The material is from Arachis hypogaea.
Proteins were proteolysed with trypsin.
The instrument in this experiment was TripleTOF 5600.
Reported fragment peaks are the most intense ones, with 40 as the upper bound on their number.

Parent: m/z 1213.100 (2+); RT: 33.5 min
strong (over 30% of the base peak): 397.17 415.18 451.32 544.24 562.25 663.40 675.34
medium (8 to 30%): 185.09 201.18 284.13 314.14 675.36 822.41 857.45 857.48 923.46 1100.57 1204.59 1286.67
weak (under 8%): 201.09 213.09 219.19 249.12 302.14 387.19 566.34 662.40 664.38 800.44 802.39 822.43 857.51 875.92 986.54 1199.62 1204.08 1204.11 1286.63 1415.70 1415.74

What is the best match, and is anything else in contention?
[Acetyl]-AAETFLFTSESVNEGHPDK[iTRAQ8plex]
ID confidence: 0.99

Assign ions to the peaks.
544.24 b5-H2O, 663.40 y3, 397.17 b4-H2O, 675.34 b6, 415.18 b4, 562.25 b5, 451.32 y1, 314.14 b3, 1100.57 y7, 284.13 AET-H2O internal, 1286.67 y9, 857.48 y5, 822.41 b7, 923.46 b8, 1204.59 parent-NH3^2, 185.09 b2, 800.44 y4, 201.09 AE internal, 875.92 y13^2, 213.09 PD internal, 1415.70 y10, 302.14 AET internal, 566.34 y2, 1204.08 parent-H2O^2, 1199.62 y8, 802.39 y12^2, 986.54 y6, 387.19 a4, 249.12 TF internal

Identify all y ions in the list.
y1, y2, y3, y4, y5, y6, y7, y8, y9, y10, y12 and y13.

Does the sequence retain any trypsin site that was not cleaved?
The peptide contains none.

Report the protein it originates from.
S-adenosylmethionine synthase (Ahy_A01g000520, A0A445EKE3), residues 2 to 20.

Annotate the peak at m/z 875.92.
The m/z 875.92 peak is y13^2, meaning the last 13 residues (FTSESVNEGHPDK), charge 2+.